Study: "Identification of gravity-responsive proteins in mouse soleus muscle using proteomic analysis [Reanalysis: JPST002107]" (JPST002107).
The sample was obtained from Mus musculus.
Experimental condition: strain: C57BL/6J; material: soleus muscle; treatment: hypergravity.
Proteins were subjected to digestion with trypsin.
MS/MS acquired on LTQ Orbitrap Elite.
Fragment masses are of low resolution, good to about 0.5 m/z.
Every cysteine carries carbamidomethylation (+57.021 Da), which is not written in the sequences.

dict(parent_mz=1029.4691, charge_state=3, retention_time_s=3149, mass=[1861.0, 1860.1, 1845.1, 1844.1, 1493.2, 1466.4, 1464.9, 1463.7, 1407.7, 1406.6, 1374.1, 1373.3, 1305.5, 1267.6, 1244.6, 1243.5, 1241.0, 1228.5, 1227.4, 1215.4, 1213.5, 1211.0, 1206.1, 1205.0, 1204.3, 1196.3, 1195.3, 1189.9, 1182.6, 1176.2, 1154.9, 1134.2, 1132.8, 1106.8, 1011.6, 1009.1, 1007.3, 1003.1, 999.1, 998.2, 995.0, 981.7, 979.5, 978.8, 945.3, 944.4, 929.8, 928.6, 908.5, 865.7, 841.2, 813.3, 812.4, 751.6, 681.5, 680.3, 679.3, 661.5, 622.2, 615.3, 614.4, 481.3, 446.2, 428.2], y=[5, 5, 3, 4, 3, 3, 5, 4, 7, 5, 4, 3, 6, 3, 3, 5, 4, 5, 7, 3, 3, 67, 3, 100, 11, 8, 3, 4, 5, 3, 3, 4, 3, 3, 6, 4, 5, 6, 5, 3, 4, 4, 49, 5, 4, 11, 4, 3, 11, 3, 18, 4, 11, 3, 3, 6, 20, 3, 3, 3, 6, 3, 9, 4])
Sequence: GLP(ox)GPP(ox)GAPGP(ox)QGFQGP(ox)PGEPGEP(ox)GGSGP(ox)MGPR 0.10; or GLP(ox)GP(ox)PGAP(ox)GPQGFQGP(ox)PGEPGEP(ox)GGSGP(ox)MGPR 0.10; or GLP(ox)GP(ox)PGAPGP(ox)QGFQGPP(ox)GEPGEP(ox)GGSGP(ox)MGPR 0.10; or GLP(ox)GP(ox)PGAPGP(ox)QGFQGPPGEP(ox)GEP(ox)GGSGP(ox)MGPR 0.05; or other 0.65
Neutral mass: 3085.385 Da
Assignments (top candidate):
614.4,y13++
679.3,b8
680.3,b8 iso1
812.4,y17++
841.2,y18++
944.4,y10
945.3,y10 iso1
1196.3,y25-NH3++
1205.0,y25++
1227.4,y13
1228.5,y13 iso1
1406.6,b15
1463.7,b16